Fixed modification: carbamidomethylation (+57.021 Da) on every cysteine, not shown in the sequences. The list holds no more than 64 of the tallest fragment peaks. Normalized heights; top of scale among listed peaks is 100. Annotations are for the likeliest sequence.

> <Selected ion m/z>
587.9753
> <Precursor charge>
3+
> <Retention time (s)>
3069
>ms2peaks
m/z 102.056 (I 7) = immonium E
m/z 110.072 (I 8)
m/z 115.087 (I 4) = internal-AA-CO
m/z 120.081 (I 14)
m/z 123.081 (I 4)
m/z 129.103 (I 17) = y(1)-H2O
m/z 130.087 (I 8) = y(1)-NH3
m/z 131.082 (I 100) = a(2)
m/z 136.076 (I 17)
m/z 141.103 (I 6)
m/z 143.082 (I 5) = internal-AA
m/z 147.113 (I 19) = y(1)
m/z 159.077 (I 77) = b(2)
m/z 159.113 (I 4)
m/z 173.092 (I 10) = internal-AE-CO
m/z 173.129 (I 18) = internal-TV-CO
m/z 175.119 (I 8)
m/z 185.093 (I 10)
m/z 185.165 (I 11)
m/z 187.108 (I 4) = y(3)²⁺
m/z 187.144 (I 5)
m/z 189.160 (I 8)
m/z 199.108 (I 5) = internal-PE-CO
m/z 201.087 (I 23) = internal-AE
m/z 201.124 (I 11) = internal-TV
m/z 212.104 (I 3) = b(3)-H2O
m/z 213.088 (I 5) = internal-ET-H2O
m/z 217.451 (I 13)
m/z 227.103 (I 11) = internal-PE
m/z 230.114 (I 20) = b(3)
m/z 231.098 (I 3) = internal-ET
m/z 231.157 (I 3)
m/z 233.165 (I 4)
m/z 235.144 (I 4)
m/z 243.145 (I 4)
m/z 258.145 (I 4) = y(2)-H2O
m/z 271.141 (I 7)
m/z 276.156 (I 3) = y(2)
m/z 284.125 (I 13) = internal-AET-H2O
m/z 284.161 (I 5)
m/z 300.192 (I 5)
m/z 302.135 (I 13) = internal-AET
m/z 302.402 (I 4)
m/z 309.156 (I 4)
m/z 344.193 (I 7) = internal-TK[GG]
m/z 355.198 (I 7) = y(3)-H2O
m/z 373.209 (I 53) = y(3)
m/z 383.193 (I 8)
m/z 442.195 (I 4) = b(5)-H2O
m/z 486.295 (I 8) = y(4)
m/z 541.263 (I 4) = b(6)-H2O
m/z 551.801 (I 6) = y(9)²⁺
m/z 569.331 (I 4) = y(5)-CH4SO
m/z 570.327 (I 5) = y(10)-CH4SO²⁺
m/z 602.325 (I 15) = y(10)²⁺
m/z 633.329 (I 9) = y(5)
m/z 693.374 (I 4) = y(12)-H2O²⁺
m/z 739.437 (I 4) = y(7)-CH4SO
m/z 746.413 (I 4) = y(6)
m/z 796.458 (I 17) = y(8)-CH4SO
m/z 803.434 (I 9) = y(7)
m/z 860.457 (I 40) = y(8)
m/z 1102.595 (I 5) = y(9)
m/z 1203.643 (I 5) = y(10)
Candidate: SAAETVTK[GG]GGIM[Oxidation]LPEK [confident]
Modified residues: a diglycine remnant of ubiquitin on K8 and oxidation on M12
Elemental formula: C74H128N20O27S
Calculated mass: 1760.8978 Da
Precursor mass error: +3.5 ppm
Explained intensity: 79%
Backbone bonds with an ion: 12 of 15
From protein: 10 kDa heat shock protein, mitochondrial (HSPE1, P61604)
Location: 21-36
Species: Homo sapiens
Observed mass: 1760.904 Da

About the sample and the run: The sample originates from Homo sapiens. Sample conditions: strain: U2OS; material: cells; treatment: MG132 (proteasome inhibitor); dose: 10 µM; time: 4 h; medium: DMEM with 10% fetal bovine serum; extract: diGly (K-ε-GG) antibody enrichment; fraction: pool P2. Enzymatic digestion was performed using trypsin. Measured on Q Exactive (HCD).